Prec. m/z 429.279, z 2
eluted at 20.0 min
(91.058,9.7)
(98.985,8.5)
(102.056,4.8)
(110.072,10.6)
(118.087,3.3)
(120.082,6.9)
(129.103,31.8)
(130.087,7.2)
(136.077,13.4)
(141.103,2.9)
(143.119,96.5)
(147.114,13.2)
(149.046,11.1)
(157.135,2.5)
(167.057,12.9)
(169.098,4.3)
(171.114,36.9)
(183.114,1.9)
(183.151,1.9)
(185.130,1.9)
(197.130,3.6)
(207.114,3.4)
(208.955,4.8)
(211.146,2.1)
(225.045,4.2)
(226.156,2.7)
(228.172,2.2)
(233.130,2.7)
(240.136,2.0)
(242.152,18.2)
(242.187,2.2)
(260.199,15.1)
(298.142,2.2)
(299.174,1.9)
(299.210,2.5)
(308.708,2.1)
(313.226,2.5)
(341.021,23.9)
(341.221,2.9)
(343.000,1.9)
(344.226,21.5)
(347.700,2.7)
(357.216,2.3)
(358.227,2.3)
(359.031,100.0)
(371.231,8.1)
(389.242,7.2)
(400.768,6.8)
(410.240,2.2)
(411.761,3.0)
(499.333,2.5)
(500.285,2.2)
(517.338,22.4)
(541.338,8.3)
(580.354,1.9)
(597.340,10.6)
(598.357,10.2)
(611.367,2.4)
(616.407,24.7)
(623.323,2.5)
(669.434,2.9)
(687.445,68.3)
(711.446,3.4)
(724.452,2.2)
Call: GLAVKELK - 0.99
Mods: none; Calculated mass: 856.5382 Da; Matched intensity: 60%; From protein: Large ribosomal subunit protein eL38 (RPL38, P63173); Position in protein: 63-70; Taxon: Homo sapiens; Measured neutral mass: 856.543 Da; Stretches of unproven order: none
Fragment ions: y1+ 147.114; y2+ 260.199; y3+ 389.242; y4+ 517.338; y5+ 616.407; y5++ 308.708; y6+ 687.445; y6++ 344.226; y7++ 400.768; b2+ 171.114; b3+ 242.152; b4+ 341.221; b6+ 598.357; b7+ 711.446; y1-H2O+ 129.103; y1-NH3+ 130.087; y2-H2O+ 242.187; y3-H2O+ 371.231; y6-H2O+ 669.434; b5-H2O++ 226.156; b6-H2O+ 580.354; a2+ 143.119; a4+ 313.226; int(LA-CO) 157.135; int(LA) 185.130; int(VK) 228.172; int(AVK) 299.210; int(VKE) 357.216; imm(E) 102.056

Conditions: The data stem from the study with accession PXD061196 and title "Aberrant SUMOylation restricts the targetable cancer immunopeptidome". The analysed material came from Homo sapiens. The study asks how aberrant SUMOylation shapes the HLA class-I immunopeptidome of lymphoma and other cancer cells. A panel of lymphoma cell lines was profiled by HLA-I ligandomics, and selected lines were treated with the SUMOylation inhibitor subasumstat (TAK-981), IFN-gamma or both. This deposit holds a single HLA class-I ligand run from one untreated panel cell line. The sample: strain: Karpas-1106P; material: cells (cell line); health: primary mediastinal large B-cell lymphoma; extract: HLA class-I bound peptides (W6/32 immunopurification). The spectra come from peptides that were not subjected to protease digestion. Fragmentation was carried out by HCD, with Q Exactive as the instrument.